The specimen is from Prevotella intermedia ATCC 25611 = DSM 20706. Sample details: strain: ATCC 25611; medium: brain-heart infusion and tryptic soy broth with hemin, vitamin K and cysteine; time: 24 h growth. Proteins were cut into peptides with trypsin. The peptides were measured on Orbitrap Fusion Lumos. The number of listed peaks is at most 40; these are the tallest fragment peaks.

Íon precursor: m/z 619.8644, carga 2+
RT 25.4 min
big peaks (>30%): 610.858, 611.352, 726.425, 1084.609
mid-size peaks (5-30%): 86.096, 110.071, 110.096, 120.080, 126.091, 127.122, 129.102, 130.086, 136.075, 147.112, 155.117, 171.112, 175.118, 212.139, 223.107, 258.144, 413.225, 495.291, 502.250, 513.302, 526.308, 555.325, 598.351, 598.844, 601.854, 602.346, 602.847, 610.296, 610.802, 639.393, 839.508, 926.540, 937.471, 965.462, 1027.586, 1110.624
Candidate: [+26.0157]-KGTSISIIHTR (prob. 0.90)
Mods: an acetaldehyde adduct on the N-terminus; Theoretical neutral mass: 1237.7143 Da; Share of listed intensity explained: 62%; Cleavages seen: 9 of 10; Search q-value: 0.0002; Residues the ladder does not order: H9-T10
Peak assignments:
immonium L/I 86.096
immonium H 110.071
a1 127.122
b1 155.117
y1 175.118
b2 212.139
y3 413.225
b5-H2O 495.291
b5 513.302
y4 526.308
prec-H2O^2 610.858
prec-NH3^2 611.352
y5 639.393
y6 726.425
y7 839.508
y8 926.540
y9 1027.586
y10 1084.609